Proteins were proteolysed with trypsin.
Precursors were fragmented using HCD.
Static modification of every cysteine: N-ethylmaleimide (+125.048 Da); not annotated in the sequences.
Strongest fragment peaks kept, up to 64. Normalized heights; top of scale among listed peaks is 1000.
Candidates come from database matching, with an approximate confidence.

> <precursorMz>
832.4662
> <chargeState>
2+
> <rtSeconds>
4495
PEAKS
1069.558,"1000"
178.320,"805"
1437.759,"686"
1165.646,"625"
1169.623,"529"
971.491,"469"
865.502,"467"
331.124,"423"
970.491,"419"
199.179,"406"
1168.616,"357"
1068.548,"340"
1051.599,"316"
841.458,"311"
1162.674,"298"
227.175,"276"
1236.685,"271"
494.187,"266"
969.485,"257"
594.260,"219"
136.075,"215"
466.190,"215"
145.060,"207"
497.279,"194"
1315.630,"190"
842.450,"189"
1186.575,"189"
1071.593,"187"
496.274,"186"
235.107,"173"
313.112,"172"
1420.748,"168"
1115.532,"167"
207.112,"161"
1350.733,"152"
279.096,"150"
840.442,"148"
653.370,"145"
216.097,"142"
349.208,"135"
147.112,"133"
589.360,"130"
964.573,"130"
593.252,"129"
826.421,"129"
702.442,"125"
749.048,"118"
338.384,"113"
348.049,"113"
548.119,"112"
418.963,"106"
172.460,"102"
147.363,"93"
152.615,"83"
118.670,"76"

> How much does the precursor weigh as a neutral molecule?
1662.918 Da, from (m/z − 1.00728) × 2.

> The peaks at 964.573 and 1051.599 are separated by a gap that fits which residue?
The spacing of 87.026 matches serine (S), whose residue mass is 87.032.

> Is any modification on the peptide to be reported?
No, there is none to report.

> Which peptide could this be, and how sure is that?
ILSNANSVYIDTILK
Posterior probability: 99%

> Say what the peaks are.
147.112: y_1
589.360: y_5
702.442: y_6
865.502: y_7
964.573: y_8
1051.599: y_9
1165.646: y_10
1236.685: y_11
1350.733: y_12
1437.759: y_13
227.175: b_2
1420.748: y_13-NH3
199.179: a_2
136.075: imm(Y)

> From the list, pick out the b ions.
b2.